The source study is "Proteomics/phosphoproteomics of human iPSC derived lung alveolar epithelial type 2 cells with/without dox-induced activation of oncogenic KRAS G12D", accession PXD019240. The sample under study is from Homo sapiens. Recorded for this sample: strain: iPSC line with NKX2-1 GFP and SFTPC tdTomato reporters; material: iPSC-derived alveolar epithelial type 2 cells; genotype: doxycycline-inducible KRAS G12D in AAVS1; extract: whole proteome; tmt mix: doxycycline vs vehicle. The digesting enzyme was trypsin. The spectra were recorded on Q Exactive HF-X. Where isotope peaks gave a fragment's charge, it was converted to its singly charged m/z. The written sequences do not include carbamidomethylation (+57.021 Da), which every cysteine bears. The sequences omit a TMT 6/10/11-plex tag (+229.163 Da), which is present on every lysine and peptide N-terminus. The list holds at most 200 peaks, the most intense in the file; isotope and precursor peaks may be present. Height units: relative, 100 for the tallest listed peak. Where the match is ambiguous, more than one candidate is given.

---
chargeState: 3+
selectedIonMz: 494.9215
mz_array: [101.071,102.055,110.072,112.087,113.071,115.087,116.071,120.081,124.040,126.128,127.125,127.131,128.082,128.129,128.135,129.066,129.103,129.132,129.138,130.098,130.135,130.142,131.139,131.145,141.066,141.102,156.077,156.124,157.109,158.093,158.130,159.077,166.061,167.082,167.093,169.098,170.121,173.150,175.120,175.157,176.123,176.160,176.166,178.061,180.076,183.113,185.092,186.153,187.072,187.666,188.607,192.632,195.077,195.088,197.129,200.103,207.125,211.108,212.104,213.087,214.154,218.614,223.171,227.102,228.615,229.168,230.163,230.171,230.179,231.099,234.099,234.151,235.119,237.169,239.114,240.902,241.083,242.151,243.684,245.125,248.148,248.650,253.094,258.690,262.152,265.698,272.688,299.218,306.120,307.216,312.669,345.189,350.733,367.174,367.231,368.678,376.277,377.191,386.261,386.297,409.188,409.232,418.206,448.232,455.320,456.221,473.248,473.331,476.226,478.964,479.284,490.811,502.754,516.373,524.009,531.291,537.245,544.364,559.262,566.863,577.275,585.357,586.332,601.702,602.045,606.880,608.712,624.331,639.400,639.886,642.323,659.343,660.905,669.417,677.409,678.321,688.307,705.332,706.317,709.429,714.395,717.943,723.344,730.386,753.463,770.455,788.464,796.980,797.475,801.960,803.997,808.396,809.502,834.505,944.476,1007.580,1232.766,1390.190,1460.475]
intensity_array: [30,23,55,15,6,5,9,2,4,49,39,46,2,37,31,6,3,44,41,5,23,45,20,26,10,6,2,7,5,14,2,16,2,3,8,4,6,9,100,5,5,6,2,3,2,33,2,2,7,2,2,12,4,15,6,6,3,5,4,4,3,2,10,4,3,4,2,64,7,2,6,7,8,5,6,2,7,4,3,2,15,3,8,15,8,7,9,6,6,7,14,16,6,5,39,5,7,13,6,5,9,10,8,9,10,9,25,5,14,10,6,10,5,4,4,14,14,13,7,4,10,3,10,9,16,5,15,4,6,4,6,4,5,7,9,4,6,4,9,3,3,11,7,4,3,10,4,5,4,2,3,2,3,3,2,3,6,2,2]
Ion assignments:
ion	m/z
y_1	175.120
y_3	418.206
y_4	531.291
y_5	659.343
y_6	730.386
b_1	367.231
b_2 2+	248.148
b_3	624.331
b_3 2+	312.669
b_4 2+	377.191
y_1-H2O	157.109
y_1-NH3	158.093
y_5-NH3	642.323
b_4-NH3 2+	368.678
Imm-Q	101.071
Imm-E	102.055
Imm-H	110.072
Imm-R-NH3	112.087
intact tag	230.171
reporter ion	126.128
reporter ion	127.125
reporter ion	127.131
reporter ion	128.129
reporter ion	128.135
reporter ion	129.132
reporter ion	129.138
reporter ion	130.135
reporter ion	130.142
reporter ion	131.139
reporter ion	131.145
y_1 iso1	176.123
b_2 2+ iso1	248.650
Interpretation: HQEEAQLQDR, very high, 99%
PTMs: only the fixed ones
Theoretical neutral mass: 1481.7426 Da
Precursor error: +0.1 ppm
Matched intensity: 51%
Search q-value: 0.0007
From protein: Transmembrane and coiled-coil domain-containing protein 6 (TMCO6, Q96DC7)
Precursor neutral mass: 1481.743 Da
Stretches of unproven order: Q8-D9